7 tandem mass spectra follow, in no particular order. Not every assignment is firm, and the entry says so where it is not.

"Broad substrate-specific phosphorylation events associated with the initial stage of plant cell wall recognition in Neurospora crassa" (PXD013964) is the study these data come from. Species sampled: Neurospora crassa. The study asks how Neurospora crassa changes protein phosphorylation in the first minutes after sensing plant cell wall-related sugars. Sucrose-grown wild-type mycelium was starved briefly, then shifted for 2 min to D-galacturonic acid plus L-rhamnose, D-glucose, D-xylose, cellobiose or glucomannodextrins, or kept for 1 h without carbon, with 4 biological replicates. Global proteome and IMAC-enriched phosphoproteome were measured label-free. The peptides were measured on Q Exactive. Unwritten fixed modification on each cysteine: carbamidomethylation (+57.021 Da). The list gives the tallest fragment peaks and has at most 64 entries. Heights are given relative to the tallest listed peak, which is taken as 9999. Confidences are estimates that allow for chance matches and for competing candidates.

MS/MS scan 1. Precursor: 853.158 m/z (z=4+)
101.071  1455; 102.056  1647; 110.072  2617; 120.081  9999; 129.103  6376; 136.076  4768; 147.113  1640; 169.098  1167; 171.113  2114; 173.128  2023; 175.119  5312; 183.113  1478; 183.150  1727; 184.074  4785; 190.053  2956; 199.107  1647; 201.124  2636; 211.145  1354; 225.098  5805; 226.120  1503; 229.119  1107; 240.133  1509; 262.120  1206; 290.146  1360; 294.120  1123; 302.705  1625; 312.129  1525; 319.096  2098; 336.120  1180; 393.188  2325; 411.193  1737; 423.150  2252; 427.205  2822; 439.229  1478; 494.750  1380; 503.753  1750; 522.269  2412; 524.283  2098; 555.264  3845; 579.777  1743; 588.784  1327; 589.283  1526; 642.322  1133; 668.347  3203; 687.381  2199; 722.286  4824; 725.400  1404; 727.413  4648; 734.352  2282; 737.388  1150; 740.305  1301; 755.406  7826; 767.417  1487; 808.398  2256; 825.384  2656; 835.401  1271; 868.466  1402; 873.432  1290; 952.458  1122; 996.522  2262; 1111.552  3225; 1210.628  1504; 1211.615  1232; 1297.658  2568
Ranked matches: none found

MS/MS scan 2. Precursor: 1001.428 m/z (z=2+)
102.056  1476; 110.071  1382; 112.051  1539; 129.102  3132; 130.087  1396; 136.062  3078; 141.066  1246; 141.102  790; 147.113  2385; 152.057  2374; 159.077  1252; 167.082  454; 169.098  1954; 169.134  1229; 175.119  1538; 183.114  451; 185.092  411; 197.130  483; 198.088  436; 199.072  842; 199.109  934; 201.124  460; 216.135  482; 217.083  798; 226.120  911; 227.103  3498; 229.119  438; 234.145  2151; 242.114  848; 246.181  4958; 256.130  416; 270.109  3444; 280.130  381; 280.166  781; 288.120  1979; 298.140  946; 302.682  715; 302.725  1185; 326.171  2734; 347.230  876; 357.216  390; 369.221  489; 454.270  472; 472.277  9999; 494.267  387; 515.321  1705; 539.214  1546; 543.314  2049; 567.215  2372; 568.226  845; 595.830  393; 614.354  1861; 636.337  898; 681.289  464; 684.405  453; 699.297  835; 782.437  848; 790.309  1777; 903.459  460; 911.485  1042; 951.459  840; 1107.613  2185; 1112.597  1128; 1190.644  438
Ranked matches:
1. ASEVDNT(+79.97)PVES(+79.97)VAAPEVK (prob. 99%)
Matched peaks:
ion	m/z
immonium E	102.056
y1-H2O+	129.102
y1-NH3+	130.087
b2-H2O+	141.066
int. AP-CO	141.102
y1+	147.113
b2+	159.077
int. AP	169.098
int. PV-CO	169.134
int. PV	197.130
int. SE-H2O	199.072
int. PE-CO	199.109
int. EV-CO	201.124
int. SE	217.083
int. PE	227.103
int. EV	229.119
y2+	246.181
b3-H2O+	270.109
int. APE-H2O	280.130
b3+	288.120
int. APE	298.140
int. PVE	326.171
y3-H2O+	357.216
y4-H2O+	454.270
y4+	472.277
y5+	543.314
y6+	614.354
b7-H3PO4+	699.297
y8-H3PO4+	782.437
y9-H3PO4+	911.485
y11-H3PO4+	1107.613

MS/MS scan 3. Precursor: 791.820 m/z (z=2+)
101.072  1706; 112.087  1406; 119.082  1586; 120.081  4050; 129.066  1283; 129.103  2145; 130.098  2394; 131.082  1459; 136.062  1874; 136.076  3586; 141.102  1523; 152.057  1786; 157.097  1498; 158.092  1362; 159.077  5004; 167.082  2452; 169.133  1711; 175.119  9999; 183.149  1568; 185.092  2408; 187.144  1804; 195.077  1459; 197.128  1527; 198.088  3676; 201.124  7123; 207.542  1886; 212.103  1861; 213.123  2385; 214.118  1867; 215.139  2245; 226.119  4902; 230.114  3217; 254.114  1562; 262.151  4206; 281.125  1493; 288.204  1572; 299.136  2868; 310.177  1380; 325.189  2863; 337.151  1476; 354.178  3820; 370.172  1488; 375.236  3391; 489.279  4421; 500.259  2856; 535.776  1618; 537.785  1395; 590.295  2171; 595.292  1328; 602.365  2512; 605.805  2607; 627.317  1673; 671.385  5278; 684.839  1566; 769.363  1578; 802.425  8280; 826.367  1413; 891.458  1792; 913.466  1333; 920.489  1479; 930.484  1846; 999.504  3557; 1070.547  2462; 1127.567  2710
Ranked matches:
1. TGT(+79.97)GASQMS(+79.97)LNSLR (prob. 65%)
2. TGTGAS(+79.97)QMS(+79.97)LNSLR (prob. 25%)
3. T(+79.97)GTGASQMS(+79.97)LNSLR (prob. 10%)
Too few site-determining ions to place the modification firmly.
Matched peaks under the best match:
ion	m/z
immonium Q	101.072
immonium R-NH3	112.087
a2+	131.082
y1-NH3+	158.092
b2+	159.077
y1+	175.119
y2+	288.204
b4-H3PO4+	299.136
b5-H3PO4+	370.172
y3+	375.236
y4+	489.279
y5+	602.365
y6-H3PO4+	671.385
y6+	769.363
y7-H3PO4+	802.425
y8-H3PO4+	930.484

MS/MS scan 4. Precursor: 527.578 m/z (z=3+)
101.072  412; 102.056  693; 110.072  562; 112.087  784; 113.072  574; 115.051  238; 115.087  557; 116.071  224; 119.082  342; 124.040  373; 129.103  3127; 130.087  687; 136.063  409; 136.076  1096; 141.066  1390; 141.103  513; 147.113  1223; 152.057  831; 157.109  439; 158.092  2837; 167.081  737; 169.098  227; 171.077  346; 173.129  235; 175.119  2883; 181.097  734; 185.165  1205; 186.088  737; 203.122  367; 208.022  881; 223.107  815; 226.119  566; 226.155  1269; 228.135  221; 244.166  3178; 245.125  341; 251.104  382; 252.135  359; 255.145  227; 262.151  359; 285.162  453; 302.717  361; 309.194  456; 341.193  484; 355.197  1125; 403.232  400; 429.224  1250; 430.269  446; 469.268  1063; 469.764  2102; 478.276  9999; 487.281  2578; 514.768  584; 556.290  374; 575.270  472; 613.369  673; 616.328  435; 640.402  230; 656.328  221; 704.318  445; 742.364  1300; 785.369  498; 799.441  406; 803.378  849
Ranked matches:
1. NAVST(+79.97)PKVESDEPK (prob. 90%)
2. NAVS(+79.97)TPKVESDEPK (prob. 5%)
Too few site-determining ions to place the modification firmly.
Matched peaks under the best match:
ion	m/z
immonium E	102.056
y1-H2O+	129.103
y1-NH3+	130.087
y1+	147.113
a2+	158.092
b2+	186.088
y2-H2O+	226.155
y2+	244.166
b3+	285.162
y3-H2O+	355.197
y9++	514.768
y10-H3PO4++	556.290
y5+	575.270
int. PKVESD	656.328
y6+	704.318
y7-H2O+	785.369
y7+	803.378

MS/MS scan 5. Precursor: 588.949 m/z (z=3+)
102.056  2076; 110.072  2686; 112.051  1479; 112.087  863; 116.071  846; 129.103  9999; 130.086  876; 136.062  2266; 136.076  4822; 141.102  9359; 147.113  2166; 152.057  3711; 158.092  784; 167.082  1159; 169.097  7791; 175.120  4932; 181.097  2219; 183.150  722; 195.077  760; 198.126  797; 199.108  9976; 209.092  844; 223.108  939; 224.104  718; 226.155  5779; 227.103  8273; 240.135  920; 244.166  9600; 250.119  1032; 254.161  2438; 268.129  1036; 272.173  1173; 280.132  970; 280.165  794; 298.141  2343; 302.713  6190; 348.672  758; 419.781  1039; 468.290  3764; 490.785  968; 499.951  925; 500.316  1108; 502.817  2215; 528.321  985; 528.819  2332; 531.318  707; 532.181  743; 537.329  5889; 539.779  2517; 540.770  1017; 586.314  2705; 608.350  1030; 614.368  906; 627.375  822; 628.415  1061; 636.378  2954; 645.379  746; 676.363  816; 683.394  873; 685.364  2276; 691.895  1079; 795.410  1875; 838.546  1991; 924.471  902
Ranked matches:
1. APEPTS(+79.97)PS(+79.97)PIKQKPK (prob. 98%)
Matched peaks:
ion	m/z
immonium E	102.056
y1-H2O+	129.103
y1-NH3+	130.086
a2+	141.102
y1+	147.113
b2+	169.097
y2-H2O+	226.155
y2+	244.166
b3-H2O+	280.132
b3+	298.141
y7++	419.781
y4+	500.316
y9-H3PO4++	502.817
y10-H3PO4++	586.314
y5+	628.415
y12-H3PO4++	685.364
y7+	838.546

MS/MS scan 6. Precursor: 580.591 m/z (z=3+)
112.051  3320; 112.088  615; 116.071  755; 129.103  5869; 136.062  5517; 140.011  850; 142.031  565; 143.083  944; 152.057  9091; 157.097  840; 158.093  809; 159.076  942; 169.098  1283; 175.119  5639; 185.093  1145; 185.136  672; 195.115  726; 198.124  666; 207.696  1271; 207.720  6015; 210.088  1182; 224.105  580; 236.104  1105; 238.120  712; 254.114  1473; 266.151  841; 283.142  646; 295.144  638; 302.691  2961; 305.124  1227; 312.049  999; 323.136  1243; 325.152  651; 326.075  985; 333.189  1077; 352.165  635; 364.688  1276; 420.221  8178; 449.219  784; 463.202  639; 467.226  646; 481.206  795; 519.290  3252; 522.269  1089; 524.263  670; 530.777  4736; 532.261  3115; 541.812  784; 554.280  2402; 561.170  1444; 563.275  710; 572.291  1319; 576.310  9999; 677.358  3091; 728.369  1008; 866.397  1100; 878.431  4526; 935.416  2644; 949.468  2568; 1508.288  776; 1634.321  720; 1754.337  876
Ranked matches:
1. ASS(+79.97)PSSPPAGGSTGVSSAR (prob. 65%)
2. ASSPSS(+79.97)PPAGGSTGVSSAR (prob. 20%)
3. ASSPS(+79.97)SPPAGGSTGVSSAR (prob. 5%)
Too few site-determining ions to place the modification firmly.
Matched peaks under the best match:
ion	m/z
immonium R-NH3	112.088
y1-NH3+	158.093
b2+	159.076
y1+	175.119
int. PPA	266.151
int. PAGG	283.142
b4-H3PO4+	325.152
b3+	326.075
y3+	333.189
y4+	420.221
int. PPAGGS	467.226
y5+	519.290
y13++	572.291
y6+	576.310
y7+	677.358
y10+	878.431
y11+	949.468

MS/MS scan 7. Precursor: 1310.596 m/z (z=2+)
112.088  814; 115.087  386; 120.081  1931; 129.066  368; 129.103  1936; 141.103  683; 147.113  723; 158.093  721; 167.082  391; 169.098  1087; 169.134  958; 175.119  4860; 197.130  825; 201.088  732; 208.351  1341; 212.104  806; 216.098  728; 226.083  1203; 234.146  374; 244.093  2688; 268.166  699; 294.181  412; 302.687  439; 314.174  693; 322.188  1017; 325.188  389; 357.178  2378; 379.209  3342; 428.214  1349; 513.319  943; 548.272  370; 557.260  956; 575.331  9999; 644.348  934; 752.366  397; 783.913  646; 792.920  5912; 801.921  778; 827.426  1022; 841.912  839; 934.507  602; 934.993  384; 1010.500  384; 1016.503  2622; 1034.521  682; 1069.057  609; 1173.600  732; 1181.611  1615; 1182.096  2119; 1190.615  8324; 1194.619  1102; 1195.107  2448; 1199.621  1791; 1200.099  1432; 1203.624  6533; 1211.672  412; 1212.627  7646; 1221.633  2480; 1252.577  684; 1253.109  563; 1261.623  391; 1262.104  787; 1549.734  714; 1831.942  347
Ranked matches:
1. NELAELTS(+79.97)PTLTRPGSMS(+79.97)PVGFR (prob. 80%)
2. NELAELTS(+79.97)PTLT(+79.97)RPGSMSPVGFR (prob. 5%)
Too few site-determining ions to place the modification firmly.
Matched peaks under the best match:
ion	m/z
immonium R-NH3	112.088
immonium F	120.081
y1-NH3+	158.093
int. PV-CO	169.134
y1+	175.119
int. PV	197.130
int. AE	201.088
a2+	216.098
b2-H2O+	226.083
b2+	244.093
int. ELA	314.174
y2+	322.188
b3+	357.178
y3+	379.209
b4+	428.214
b5+	557.260
y5+	575.331
y6-H3PO4+	644.348
y15-H3PO4++	792.920
y15++	841.912
y10-H3PO4+	1016.503
y11-H2O+	1252.577